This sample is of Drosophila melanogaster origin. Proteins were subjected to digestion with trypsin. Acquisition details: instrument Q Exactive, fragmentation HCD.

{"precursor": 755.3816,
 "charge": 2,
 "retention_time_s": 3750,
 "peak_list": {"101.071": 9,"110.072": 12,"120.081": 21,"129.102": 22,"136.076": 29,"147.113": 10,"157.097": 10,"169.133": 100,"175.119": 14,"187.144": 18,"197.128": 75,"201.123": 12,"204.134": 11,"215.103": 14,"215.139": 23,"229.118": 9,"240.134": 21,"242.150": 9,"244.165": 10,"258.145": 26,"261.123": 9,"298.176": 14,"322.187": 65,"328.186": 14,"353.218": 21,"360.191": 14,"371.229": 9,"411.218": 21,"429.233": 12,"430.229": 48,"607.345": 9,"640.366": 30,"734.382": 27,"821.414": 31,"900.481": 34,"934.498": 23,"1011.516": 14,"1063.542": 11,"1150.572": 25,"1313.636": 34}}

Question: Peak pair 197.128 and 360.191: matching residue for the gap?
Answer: Taking the difference yields 163.063, in agreement with tyrosine (Y), residue mass 163.063.

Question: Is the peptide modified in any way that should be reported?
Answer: Nope.

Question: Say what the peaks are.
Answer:
m/z 120.081: F immonium
m/z 136.076: Y immonium
m/z 169.133: a2
m/z 175.119: y1
m/z 197.128: b2
m/z 201.123: internal-LS
m/z 298.176: internal-LSP
m/z 322.187: y2
m/z 360.191: b3
m/z 734.382: y6
m/z 821.414: y7
m/z 934.498: y8
m/z 1063.542: y9
m/z 1150.572: y10
m/z 1313.636: y11

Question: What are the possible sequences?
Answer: PVYSELSPVTDFR (firm)

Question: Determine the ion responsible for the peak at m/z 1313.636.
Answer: m/z 1313.636 is y11: the last 11 residues (YSELSPVTDFR), charge 1+.

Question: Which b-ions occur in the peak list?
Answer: b2 and b3.

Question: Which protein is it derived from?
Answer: Splicing factor U2af 38 kDa subunit (U2af38, Q94535), residues 141 to 153.

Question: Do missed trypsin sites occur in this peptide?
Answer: There are none.